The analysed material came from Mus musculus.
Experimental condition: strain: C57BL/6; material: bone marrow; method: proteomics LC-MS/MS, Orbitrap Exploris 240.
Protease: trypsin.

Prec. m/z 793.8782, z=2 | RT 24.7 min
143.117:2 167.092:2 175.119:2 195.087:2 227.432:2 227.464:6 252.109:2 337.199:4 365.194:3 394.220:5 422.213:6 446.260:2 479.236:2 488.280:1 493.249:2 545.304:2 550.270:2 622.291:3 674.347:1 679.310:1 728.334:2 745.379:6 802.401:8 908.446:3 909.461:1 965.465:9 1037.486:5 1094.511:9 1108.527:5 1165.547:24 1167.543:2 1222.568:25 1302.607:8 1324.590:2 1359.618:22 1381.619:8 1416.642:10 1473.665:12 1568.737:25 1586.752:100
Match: IGGHGAEYGAE[+57.0215]ALER
Conf.: 40%
Runners-up: IGGHGAEYGAEALE[+57.0215]R 30%; none of these 30%
The doubt is over which residue is modified.
Observed mass: 1585.742 Da
Fragment matches (top candidate):
175.119 y1+
488.280 y4+
674.347 y5+
745.379 y6+
802.401 y7+
965.465 y8+
1094.511 y9+
1165.547 y10+
1222.568 y11+
1359.618 y12+
1416.642 y13+
1473.665 y14+
365.194 b4+
422.213 b5+
493.249 b6+
622.291 b7+
728.334 y14-H2O++
143.117 a2+
337.199 a4+
394.220 a5+
1586.752 p+
167.092 GH-CO internal
195.087 GH internal
252.109 GGH internal